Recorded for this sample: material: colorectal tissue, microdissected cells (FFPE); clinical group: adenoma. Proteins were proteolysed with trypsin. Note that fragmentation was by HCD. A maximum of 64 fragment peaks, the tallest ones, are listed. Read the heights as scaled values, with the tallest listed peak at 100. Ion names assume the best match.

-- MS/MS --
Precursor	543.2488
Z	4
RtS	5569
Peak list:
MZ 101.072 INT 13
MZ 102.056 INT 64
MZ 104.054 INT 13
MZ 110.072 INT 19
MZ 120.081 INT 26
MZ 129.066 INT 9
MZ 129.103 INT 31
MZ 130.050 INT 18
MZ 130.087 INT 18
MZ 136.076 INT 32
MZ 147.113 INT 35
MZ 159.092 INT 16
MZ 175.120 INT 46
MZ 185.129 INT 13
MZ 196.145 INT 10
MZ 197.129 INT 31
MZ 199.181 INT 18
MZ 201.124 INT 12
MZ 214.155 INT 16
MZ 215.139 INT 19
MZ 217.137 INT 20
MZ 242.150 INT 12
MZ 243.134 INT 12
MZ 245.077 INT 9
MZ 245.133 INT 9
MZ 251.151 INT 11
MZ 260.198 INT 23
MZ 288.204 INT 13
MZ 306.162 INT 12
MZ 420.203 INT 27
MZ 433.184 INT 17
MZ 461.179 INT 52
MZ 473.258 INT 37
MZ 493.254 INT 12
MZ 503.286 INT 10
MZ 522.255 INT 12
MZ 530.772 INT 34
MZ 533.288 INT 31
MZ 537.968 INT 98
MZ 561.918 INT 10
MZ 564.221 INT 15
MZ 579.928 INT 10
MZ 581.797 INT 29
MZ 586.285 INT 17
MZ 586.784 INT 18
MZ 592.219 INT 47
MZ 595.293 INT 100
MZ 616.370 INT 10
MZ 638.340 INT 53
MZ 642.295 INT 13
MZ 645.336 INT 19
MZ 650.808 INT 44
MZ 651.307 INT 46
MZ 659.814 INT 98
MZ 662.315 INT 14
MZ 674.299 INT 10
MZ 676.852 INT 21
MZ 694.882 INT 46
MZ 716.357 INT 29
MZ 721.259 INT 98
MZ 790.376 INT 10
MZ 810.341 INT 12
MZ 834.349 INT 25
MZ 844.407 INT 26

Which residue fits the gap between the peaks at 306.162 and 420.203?
The gap is 114.041, which matches asparagine (N), residue mass 114.043.

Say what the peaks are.
175.12 → y1 +R
306.16 → y2 +M
420.20 → y3 +N
533.29 → y4 +L
473.26 → y8++
530.77 → y9++ +D
595.29 → y10++ +E
659.81 → y11++ +E
716.36 → y12++ +L
522.26 → y9-NH3++
586.29 → y10-H2O++
586.78 → y10-NH3++
650.81 → y11-H2O++
651.31 → y11-NH3++
461.18 → b4-H2O
592.22 → b5-H2O
721.26 → b6-H2O
834.35 → b7-H2O
810.34 → b14-H2O++
102.06 → a1
129.07 → internal AG
214.16 → internal QL-CO
215.14 → internal EL-CO
242.15 → internal QL
243.13 → internal EL
245.08 → internal ED
101.07 → Imm-Q
104.05 → Imm-M
110.07 → Imm-H

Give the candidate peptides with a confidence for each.
EPDHMELEEDRAGQLNMR (confidence 99%)

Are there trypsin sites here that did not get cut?
It contains 1, located after R11.